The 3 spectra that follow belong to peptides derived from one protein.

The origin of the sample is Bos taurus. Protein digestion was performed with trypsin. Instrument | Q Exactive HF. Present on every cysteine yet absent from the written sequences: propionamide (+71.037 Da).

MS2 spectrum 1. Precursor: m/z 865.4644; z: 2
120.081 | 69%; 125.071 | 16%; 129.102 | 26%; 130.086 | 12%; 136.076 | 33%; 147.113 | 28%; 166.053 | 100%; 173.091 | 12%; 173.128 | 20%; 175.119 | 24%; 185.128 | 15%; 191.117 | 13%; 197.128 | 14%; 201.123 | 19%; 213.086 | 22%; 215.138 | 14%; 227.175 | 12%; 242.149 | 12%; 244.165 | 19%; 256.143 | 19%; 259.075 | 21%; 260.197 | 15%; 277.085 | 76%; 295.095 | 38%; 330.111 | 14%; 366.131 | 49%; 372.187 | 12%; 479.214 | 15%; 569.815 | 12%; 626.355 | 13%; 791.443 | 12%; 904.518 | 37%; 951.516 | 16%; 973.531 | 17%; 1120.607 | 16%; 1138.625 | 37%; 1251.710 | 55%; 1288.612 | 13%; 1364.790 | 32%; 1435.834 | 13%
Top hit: LLIEHQGISFLLAEM[Oxidation]
Assignment confidence: high, 99%
Peak annotations: 120.081 is immonium F, 166.053 is y1+, 173.128 is int IS-CO, 185.128 is int LA, 201.123 is int IS, 227.175 is b2+, 277.085 is y2-H2O+, 295.095 is y2+, 366.131 is y3+, 479.214 is y4+, 569.815 is b10++, 626.355 is b11++, 791.443 is b7+, 904.518 is b8+, 1120.607 is b10-H2O+, 1138.625 is b10+, 1251.710 is b11+, 1364.790 is b12+, 1435.834 is b13+

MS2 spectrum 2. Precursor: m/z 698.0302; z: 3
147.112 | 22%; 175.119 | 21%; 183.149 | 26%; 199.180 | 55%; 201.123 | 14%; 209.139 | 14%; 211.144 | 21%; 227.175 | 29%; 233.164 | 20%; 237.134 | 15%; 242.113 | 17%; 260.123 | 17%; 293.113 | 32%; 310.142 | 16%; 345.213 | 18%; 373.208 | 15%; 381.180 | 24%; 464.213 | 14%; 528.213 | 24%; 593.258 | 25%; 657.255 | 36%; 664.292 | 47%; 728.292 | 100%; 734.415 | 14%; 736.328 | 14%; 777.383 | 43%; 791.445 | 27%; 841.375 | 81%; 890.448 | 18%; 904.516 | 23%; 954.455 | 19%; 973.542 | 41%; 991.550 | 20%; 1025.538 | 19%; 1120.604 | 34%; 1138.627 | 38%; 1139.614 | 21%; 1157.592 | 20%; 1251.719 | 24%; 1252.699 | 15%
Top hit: LLIEHQGISFLLAEM[Oxidation]AM[Dioxidation]K
Assignment confidence: fairly high, 90%
Peak annotations: 147.112 is y1+, 199.180 is a2+, 201.123 is int IS, 227.175 is b2+, 293.113 is y2-NH3+, 310.142 is y2+, 381.180 is y3+, 464.213 is y4-CH4SO+, 528.213 is y4+, 593.258 is y5-CH4SO+, 657.255 is y5+, 664.292 is y6-CH4SO+, 728.292 is y6+, 734.415 is b6+, 777.383 is y7-CH4SO+, 791.445 is b7+, 841.375 is y7+, 904.516 is b8+, 954.455 is y8+, 973.542 is b9-H2O+, 991.550 is b9+, 1120.604 is b10-H2O+, 1138.627 is b10+, 1251.719 is b11+

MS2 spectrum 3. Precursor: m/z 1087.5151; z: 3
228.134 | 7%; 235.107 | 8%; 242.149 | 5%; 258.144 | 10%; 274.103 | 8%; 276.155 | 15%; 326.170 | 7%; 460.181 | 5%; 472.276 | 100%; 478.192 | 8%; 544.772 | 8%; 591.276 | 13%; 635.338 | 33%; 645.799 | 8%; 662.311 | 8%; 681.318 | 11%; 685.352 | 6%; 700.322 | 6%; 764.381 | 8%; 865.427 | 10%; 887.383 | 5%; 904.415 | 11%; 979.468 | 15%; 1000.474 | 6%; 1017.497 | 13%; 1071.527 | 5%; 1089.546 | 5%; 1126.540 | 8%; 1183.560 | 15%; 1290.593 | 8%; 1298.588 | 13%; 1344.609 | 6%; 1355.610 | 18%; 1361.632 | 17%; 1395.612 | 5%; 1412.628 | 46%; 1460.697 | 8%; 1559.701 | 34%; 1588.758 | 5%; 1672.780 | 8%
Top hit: AYAGDIANQLASDAVQIFGGN[Deamidated]GFNTEYPVEK
Assignment confidence: high, 99%
Peak annotations: 228.134 is int VQ, 235.107 is b2+, 242.149 is int QL, 258.144 is y2-H2O+, 274.103 is int ASD, 276.155 is y2+, 326.170 is int PVE, 460.181 is b5-H2O+, 472.276 is y4+, 478.192 is b5+, 591.276 is b6+, 635.338 is y5+, 662.311 is b7+, 764.381 is y6+, 865.427 is y7+, 887.383 is b9-NH3+, 904.415 is b9+, 979.468 is y8+, 1000.474 is b10-NH3+, 1017.497 is b10+, 1126.540 is y9+, 1183.560 is y10+, 1290.593 is b13+, 1298.588 is y11+, 1344.609 is b14-NH3+, 1355.610 is y12+, 1361.632 is b14+, 1395.612 is y13-NH3+, 1412.628 is y13+, 1460.697 is b15+, 1559.701 is y14+, 1588.758 is b16+, 1672.780 is y15+

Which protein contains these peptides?
Medium-chain specific acyl-CoA dehydrogenase, mitochondrial (ACADM, Q3SZB4).

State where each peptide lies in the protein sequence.
LLIEHQGISFLLAEM (312-326), LLIEHQGISFLLAEMAMK (312-329), AYAGDIANQLASDAVQIFGGNGFNTEYPVEK (359-389).

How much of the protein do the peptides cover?
A total of 49 of 421 residues (12%).